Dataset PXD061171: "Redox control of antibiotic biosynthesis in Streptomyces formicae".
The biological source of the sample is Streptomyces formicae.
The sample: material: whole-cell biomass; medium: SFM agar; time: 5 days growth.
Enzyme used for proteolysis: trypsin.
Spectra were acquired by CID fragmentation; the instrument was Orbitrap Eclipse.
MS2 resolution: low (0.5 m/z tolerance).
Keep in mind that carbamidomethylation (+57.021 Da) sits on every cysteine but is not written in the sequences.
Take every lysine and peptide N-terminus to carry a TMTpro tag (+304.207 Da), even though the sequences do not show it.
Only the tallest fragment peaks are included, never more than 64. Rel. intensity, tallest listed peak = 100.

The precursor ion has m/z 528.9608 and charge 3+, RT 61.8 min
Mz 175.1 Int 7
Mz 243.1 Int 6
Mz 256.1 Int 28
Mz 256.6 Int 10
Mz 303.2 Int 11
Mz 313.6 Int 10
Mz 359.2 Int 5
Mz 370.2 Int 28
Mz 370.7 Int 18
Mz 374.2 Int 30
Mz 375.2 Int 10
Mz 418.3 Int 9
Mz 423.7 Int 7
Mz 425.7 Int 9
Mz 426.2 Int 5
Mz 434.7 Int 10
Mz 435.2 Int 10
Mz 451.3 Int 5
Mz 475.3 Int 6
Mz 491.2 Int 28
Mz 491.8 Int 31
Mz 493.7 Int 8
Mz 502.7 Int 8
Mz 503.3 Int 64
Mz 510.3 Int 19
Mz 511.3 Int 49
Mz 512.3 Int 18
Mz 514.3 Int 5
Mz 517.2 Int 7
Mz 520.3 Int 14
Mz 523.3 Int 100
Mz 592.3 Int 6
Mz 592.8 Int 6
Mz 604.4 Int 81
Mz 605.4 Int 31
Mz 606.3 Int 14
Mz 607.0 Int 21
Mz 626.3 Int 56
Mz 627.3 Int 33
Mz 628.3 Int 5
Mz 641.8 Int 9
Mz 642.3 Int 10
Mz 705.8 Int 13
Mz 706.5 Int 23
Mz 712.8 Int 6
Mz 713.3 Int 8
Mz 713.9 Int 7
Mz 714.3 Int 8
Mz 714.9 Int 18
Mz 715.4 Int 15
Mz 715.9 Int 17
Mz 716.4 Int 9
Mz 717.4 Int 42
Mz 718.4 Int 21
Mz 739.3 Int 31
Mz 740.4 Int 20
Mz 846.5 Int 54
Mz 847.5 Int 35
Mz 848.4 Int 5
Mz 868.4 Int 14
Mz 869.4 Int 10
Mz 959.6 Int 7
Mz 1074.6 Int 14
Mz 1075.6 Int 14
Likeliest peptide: LGELEIDHAQR 99%
PTMs: only the fixed ones
Formula: C62[13C]7H114N18[15N]2O22
Error: +0.9 ppm
Matched intensity: 64%
Neutral mass: 1583.861 Da
Matched peaks: 175.1 y1 | 303.2 y2 | 374.2 y3 | 511.3 y4 | 256.1 y4++ | 626.3 y5 | 313.6 y5++ | 739.3 y6 | 370.2 y6++ | 868.4 y7 | 434.7 y7++ | 491.8 y8++ | 418.3 b1 | 475.3 b2 | 604.4 b3 | 717.4 b4 | 359.2 b4++ | 846.5 b5 | 423.7 b5++ | 959.6 b6 | 1074.6 b7 | 642.3 b9++ | 705.8 b10++ | 425.7 y7-H2O++ | 523.3 parent-H2O+++ | 375.2 y3 isotope | 512.3 y4 isotope | 605.4 b3 isotope | 718.4 b4 isotope | 847.5 b5 isotope | 869.4 y7 isotope